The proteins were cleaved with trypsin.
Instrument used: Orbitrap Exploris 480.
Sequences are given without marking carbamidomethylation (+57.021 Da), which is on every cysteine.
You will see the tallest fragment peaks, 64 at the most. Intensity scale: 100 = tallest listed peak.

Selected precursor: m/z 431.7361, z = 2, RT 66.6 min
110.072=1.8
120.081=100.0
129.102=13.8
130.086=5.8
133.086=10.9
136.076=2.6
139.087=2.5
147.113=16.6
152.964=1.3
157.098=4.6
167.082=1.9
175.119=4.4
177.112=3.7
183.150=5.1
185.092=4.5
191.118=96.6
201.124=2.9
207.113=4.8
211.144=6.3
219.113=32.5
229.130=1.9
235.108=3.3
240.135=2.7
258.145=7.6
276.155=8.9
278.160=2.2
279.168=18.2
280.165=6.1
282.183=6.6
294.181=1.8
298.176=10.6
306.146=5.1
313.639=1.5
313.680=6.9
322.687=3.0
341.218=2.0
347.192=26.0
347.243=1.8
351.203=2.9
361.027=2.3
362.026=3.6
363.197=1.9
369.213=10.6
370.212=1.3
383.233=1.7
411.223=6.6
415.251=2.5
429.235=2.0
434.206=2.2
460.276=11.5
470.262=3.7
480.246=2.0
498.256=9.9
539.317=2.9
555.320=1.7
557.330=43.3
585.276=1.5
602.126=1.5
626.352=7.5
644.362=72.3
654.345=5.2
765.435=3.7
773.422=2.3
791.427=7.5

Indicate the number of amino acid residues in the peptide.
8 amino acid residues.

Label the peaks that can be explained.
- 147.113: y1 +K
- 276.155: y2 +E
- 347.192: y3 +A
- 460.276: y4 +L
- 557.330: y5 +P
- 279.168: y5(2+)
- 644.362: y6 +S
- 322.687: y6(2+)
- 791.427: y7 +F
- 219.113: b2 +AF
- 306.146: b3 +S
- 129.102: y1-H2O
- 130.086: y1-NH3
- 258.145: y2-H2O
- 539.317: y5-H2O
- 626.352: y6-H2O
- 313.680: y6-H2O(2+)
- 773.422: y7-H2O
- 191.118: a2
- 157.098: internal SP-CO
- 167.082: internal SP-H2O
- 183.150: internal PL-CO
- 185.092: internal SP
- 207.113: internal FS-CO
- 211.144: internal PL
- 235.108: internal FS
- 280.165: internal SPL-H2O
- 282.183: internal PLA
- 298.176: internal SPL
- 369.213: internal SPLA
- 411.223: internal PLAE
- 120.081: Imm-F

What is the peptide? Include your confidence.
AFSPLAEK
ID confidence: 99%

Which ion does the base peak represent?
m/z 120.081, ion Imm-F, the immonium ion of phenylalanine.

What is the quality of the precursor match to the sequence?
Theory gives m/z 431.7371; the error is then -2.3 ppm.

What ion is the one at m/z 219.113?
At m/z 219.113: b2, corresponding to the first 2 residues (AF), charge 1+.

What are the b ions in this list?
b2 and b3.